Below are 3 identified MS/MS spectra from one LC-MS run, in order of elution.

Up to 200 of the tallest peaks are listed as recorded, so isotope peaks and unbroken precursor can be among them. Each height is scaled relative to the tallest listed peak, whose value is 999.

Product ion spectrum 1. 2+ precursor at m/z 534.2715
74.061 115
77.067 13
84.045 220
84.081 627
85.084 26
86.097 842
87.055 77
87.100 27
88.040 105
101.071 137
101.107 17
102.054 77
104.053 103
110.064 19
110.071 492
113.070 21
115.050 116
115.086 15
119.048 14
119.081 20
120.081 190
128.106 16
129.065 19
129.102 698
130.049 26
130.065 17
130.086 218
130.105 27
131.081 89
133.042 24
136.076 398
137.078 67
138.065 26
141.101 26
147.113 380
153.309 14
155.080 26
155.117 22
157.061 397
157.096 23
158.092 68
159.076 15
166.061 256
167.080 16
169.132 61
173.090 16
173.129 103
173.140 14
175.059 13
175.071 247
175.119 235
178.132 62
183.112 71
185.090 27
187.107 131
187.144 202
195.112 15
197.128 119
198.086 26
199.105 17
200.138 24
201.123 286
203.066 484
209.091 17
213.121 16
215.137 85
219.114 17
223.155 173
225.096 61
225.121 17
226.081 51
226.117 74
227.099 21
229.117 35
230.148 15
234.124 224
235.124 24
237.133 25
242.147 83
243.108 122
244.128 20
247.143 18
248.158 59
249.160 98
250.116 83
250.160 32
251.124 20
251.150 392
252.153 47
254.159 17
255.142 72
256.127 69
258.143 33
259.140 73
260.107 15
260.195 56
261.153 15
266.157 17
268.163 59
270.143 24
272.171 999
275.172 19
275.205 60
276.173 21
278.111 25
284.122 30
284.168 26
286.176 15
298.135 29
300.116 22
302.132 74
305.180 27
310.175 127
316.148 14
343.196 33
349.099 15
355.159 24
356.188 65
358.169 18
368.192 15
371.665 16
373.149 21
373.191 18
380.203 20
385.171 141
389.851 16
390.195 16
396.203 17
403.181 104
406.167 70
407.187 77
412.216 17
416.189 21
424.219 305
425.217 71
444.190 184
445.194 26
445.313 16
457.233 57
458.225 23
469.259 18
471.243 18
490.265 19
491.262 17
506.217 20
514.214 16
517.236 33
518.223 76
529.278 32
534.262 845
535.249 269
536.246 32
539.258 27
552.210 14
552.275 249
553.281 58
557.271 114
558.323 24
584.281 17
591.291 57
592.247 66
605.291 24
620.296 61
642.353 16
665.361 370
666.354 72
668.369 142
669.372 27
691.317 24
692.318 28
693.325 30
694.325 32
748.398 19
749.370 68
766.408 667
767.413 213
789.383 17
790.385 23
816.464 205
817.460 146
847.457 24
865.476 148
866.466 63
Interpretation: SDVTIQNYK
Match probability: 0.99
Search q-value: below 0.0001; Neutral mass: 1066.528 Da
Interpreted peaks:
mz,ion
147.113,y1 +K
310.175,y2 +Y
424.219,y3 +N
552.275,y4 +Q
665.361,y5 +I
766.408,y6 +T
865.476,y7 +V
203.066,b2 +SD
302.132,b3 +V
403.181,b4 +T
129.102,y1-H2O
130.086,y1-NH3
407.187,y3-NH3
534.262,y4-H2O
748.398,y6-H2O
847.457,y7-H2O
284.122,b3-H2O
385.171,b4-H2O
175.071,a2
316.148,internal DVT
343.196,internal TIQ
74.061,T immonium
84.045,Q-NH3 immonium
84.081,K-NH3 immonium
86.097,L/I immonium
87.055,N immonium
88.040,D immonium
101.071,Q immonium
101.107,K immonium
136.076,Y immonium
85.084,K-NH3 immonium iso1
87.100,L/I immonium iso1
137.078,Y immonium iso1
553.281,y4 iso1
767.413,y6 iso1

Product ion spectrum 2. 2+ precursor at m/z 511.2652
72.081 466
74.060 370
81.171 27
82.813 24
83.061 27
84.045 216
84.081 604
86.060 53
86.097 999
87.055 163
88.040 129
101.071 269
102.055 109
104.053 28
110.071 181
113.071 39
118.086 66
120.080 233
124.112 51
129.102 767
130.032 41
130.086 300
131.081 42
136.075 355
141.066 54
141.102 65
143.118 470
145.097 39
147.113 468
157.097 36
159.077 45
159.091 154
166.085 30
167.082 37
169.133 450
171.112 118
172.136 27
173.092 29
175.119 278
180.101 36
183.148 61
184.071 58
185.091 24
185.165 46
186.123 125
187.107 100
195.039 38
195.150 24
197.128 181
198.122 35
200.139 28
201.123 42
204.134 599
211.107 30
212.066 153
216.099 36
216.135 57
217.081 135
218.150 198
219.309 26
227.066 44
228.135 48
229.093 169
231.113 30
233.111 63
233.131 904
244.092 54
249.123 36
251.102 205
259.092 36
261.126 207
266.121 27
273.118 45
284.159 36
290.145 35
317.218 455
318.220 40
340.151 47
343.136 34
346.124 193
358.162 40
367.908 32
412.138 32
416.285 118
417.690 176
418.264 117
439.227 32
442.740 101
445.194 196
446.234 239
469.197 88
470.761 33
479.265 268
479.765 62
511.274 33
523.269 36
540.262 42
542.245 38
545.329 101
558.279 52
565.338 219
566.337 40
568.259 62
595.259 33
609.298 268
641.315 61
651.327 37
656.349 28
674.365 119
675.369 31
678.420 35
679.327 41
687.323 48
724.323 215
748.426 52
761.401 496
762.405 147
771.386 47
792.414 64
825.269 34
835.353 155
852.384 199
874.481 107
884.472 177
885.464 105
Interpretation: M(+15.99)LSEEVLGK
Match probability: 0.99
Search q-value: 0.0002; Neutral mass: 1020.516 Da
Interpreted peaks:
mz,ion
147.113,y1 +K
204.134,y2 +G
317.218,y3 +L
416.285,y4 +V
545.329,y5 +E
674.365,y6 +E
761.401,y7 +S
874.481,y8 +L
261.126,b2 +M(+15.99)L
129.102,y1-H2O
130.086,y1-NH3
186.123,y2-H2O
187.107,y2-NH3
197.128,b2-CH4SO
284.159,b3-CH4SO
542.245,b5-CH4SO
641.315,b6-CH4SO
233.131,a2
479.265,prec-CH4SO(2+)
340.151,internal EEV-H2O
346.124,internal SEE
358.162,internal EEV
445.194,internal SEEV
72.081,V immonium
84.045,E-H2O immonium
84.081,K-NH3 immonium
86.097,L/I immonium
102.055,E immonium
104.053,M immonium
318.220,y3 iso1
479.765,prec-CH4SO(2+) iso1
675.369,y6 iso1
762.405,y7 iso1

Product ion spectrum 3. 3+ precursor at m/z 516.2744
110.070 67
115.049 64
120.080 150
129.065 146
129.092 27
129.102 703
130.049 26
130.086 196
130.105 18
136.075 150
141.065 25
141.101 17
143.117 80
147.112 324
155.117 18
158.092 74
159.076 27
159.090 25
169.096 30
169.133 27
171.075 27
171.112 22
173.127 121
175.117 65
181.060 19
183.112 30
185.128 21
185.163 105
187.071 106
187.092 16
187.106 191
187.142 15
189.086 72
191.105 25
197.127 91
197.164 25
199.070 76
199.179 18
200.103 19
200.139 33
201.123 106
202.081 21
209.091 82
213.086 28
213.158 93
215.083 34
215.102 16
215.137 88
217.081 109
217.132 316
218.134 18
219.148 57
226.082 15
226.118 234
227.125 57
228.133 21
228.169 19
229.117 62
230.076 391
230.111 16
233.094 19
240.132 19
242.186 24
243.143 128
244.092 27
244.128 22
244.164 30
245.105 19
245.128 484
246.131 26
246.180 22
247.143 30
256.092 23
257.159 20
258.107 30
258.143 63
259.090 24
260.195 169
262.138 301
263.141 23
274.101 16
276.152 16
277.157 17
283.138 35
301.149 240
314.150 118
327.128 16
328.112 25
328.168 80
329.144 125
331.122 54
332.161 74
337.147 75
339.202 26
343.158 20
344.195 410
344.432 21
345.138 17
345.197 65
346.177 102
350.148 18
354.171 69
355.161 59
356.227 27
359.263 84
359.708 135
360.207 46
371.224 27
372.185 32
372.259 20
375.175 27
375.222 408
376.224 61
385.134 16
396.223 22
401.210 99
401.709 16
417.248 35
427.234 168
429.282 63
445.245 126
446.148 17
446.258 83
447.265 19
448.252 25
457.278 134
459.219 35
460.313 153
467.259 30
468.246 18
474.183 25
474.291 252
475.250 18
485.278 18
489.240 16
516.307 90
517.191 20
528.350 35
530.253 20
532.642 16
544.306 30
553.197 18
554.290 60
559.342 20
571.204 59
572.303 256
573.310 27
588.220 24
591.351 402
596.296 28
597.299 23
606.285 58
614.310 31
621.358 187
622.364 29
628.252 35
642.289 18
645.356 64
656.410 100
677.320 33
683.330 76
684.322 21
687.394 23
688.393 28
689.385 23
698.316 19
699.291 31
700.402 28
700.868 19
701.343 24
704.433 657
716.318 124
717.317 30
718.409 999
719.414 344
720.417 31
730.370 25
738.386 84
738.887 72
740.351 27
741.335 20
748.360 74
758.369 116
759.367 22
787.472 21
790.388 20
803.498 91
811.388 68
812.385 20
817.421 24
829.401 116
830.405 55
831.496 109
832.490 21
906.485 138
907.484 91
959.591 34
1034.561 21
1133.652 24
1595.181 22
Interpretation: AGESENKIPFVLDK
Match probability: 0.99
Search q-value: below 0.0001; Neutral mass: 1545.801 Da
Interpreted peaks:
mz,ion
147.112,y1 +K
262.138,y2 +D
375.222,y3 +L
474.291,y4 +V
621.358,y5 +F
718.409,y6 +P
359.708,y6(2+)
831.496,y7 +I
959.591,y8 +K
645.356,y11(2+) +SEN
738.386,y13(2+) +GE
129.065,b2 +AG
258.107,b3 +E
345.138,b4 +S
474.183,b5 +E
588.220,b6 +N
716.318,b7 +K
829.401,b8 +I
129.102,y1-H2O
130.086,y1-NH3
244.128,y2-H2O
700.402,y6-H2O
700.868,y12-H2O(2+)
327.128,b4-H2O
699.291,b7-NH3
350.148,b7-NH3(2+)
811.388,b8-H2O
230.111,a3
256.092,internal GES-H2O
274.101,internal GES
331.122,internal SEN
344.195,internal PFV
356.227,internal NKI
372.185,internal ENK
457.278,internal IPFV
459.219,internal SENK
475.250,internal FVLD
572.303,internal PFVLD
120.080,F immonium
130.105,y1-H2O iso1
263.141,y2 iso1
345.197,internal PFV iso1
360.207,y6(2+) iso1
376.224,y3 iso1
573.310,internal PFVLD iso1
622.364,y5 iso1
717.317,b7 iso1
719.414,y6 iso1
720.417,y6 iso2
738.887,y13(2+) iso1
812.385,b8-H2O iso1
830.405,b8 iso1

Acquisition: The sample under study is from Mytilus edulis. Experimental condition: material: digestive gland mitochondria; extract: phosphoprotein enrichment; treatment: normoxic control. The peptides result from digestion with trypsin. Mass spectrometer: Q Exactive.